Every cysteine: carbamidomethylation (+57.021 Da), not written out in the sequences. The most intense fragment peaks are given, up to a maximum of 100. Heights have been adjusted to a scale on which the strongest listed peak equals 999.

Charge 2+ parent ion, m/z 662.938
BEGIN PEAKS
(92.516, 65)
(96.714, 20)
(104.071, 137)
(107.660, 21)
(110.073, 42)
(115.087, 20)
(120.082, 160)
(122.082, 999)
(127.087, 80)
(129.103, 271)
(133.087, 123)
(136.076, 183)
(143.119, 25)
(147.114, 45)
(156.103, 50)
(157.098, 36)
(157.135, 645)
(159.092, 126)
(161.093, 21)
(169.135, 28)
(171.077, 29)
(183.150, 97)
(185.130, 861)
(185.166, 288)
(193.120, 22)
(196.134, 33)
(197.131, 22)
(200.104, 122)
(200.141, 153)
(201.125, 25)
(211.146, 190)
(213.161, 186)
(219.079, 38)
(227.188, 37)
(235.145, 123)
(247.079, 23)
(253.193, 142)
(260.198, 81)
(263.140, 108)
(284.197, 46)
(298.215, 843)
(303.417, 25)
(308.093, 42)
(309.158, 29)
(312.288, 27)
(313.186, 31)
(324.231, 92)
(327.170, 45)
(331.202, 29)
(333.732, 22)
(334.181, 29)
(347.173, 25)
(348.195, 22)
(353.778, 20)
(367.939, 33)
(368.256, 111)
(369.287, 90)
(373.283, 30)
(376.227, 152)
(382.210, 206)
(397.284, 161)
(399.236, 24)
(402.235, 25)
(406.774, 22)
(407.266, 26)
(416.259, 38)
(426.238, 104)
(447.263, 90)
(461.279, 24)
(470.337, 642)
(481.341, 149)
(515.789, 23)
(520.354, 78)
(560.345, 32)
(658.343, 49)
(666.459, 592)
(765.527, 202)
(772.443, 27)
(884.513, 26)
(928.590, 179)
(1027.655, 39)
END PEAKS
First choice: AILVYVPVPLLK
How sure: confident
Modifications: none | Theoretical neutral mass: 1323.8530 Da | Bonds covered: 9 of 11 | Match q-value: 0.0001 | Measured neutral mass: 1323.861 Da
Explained peaks: 185.130 -> b2 | 298.215 -> b3 | 157.135 -> a2 | 470.337 -> y4 | 666.459 -> y6 | 185.166 -> int(LV-CO) | 129.103 -> y1-H2O | 765.527 -> y7 | 211.146 -> int(PL) | 213.161 -> int(LV) | 136.076 -> Imm-Y | 928.590 -> y8 | 397.284 -> b4 | 376.227 -> int(LVY) | 235.145 -> int(VY-CO) | 263.140 -> int(VY) | 183.150 -> int(PL-CO) | 324.231 -> int(PLL) | 369.287 -> a4 | 260.198 -> y2 | 520.354 -> int(PVPLL) | 147.114 -> y1 | 1027.655 -> y9 | 560.345 -> b5 | 373.283 -> y3 | 169.135 -> int(VP-CO) | 407.266 -> int(PVPL) | 197.131 -> int(VP) | 333.732 -> y6^2

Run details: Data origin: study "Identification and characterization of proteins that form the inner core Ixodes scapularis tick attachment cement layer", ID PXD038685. Organisms in this study: Ixodes scapularis and Oryctolagus cuniculus. Protein digestion was performed with trypsin. Instrument for these spectra: Q Exactive HF.